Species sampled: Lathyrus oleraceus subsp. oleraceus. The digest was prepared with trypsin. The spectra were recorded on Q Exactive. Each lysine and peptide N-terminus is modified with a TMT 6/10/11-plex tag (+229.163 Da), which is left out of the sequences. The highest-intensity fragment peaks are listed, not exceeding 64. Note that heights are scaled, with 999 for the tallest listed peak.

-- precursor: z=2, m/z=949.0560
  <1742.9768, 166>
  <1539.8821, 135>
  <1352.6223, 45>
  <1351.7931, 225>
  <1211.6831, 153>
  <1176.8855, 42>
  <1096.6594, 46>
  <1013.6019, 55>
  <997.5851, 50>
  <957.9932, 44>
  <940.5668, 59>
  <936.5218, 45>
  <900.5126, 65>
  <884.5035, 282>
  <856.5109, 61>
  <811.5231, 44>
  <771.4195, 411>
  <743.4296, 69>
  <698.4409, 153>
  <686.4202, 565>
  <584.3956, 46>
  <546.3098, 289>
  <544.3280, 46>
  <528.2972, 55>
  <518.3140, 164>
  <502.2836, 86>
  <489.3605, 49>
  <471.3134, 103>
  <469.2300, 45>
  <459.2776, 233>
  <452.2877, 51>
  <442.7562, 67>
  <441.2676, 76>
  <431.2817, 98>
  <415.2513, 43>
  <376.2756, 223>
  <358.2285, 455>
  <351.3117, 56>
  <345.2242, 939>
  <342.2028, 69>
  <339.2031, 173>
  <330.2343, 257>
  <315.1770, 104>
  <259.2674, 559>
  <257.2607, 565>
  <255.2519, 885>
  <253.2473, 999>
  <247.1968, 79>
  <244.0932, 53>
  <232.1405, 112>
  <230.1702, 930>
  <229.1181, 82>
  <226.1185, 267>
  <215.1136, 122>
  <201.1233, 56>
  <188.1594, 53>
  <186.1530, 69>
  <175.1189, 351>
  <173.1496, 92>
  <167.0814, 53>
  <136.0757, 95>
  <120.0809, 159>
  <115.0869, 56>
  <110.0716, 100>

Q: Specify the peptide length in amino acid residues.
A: Its length is 15 residues.

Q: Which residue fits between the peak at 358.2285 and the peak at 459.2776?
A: gap=101.0491; residue=threonine (T); residue mass=101.0477

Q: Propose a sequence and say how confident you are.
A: QTSPQIIVDLLDIGR - 99%

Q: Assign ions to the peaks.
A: 175.12: y1+; 201.12: DL-CO internal; 215.11: y2-NH3+; 226.12: PQ internal; 229.12: DL internal; 230.17: cleaved tag; 232.14: y2+; 330.23: a1+; 339.20: PQI internal; 342.20: DLL internal; 345.22: y3+; 358.23: b1+; 431.28: a2+; 441.27: b2-H2O+; 452.29: PQII internal; 459.28: b2+; 518.31: a3+; 528.30: b3-H2O+; 546.31: b3+; 686.42: y6+; 743.43: a5+; 771.42: b5+; 856.51: a6+; 884.50: b6+; 900.51: y8+; 997.59: b7+; 1013.60: y9+; 1096.66: b8+; 1211.68: b9+; 1351.79: y12+; 1539.88: y14+

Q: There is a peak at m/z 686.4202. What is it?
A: The ion observed at m/z 686.4202 is y6+. It represents the last 6 residues (LLDIGR), charge 1+.

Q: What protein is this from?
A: Peroxisomal fatty acid beta-oxidation multifunctional protein mfp2 (KIW84_014301, A0A9D5GZ09, Pisum sativum), residues 464 to 478.

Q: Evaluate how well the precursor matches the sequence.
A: Error in ppm: +4.8 (calculated m/z 949.0514).

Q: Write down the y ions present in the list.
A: y1, y2, y3, y6, y8, y9, y12 and y14.